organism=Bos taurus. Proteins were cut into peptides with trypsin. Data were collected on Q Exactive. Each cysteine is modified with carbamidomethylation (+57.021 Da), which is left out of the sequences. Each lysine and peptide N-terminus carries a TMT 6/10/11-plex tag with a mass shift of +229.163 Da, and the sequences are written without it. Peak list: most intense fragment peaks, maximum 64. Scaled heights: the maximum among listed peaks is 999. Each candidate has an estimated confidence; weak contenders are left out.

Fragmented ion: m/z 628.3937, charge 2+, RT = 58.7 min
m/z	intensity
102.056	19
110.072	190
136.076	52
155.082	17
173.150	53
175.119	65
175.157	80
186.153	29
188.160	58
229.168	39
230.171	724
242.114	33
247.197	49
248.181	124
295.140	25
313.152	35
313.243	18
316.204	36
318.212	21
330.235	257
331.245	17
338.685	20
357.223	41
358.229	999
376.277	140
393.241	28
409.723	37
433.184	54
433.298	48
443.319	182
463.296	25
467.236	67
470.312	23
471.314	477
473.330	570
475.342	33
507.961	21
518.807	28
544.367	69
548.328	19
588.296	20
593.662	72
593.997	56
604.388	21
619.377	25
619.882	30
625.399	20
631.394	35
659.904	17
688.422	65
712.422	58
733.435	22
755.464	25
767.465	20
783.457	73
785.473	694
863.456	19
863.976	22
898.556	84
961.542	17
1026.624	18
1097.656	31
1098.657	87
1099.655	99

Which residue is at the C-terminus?
Lysine [K].

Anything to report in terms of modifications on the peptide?
None.

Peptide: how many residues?
The peptide has 8 residues.

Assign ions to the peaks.
376.277 [y1 +K], 473.330 [y2 +P], 544.367 [y3 +A], 631.394 [y4 +S], 316.204 [y4(2+)], 688.422 [y5 +G], 785.473 [y6 +P], 393.241 [y6(2+)], 898.556 [y7 +I], 358.229 [b1 +Q], 471.314 [b2 +I], 712.422 [b5 +PGS], 783.457 [b6 +A], 767.465 [y6-H2O], 330.235 [a1], 443.319 [a2], 755.464 [a6], 619.882 [prec-NH3(2+)], 155.082 [internal-PG], 242.114 [internal-PGS], 313.152 [internal-PGSA], 230.171 [intact tag]

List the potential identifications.
QIPGSAPK
Reliability: strong

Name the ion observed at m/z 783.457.
The peak at m/z 783.457 is the ion b6, which here means the first 6 residues (QIPGSA), charge 1+.

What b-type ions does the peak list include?
b1, b2, b5 and b6.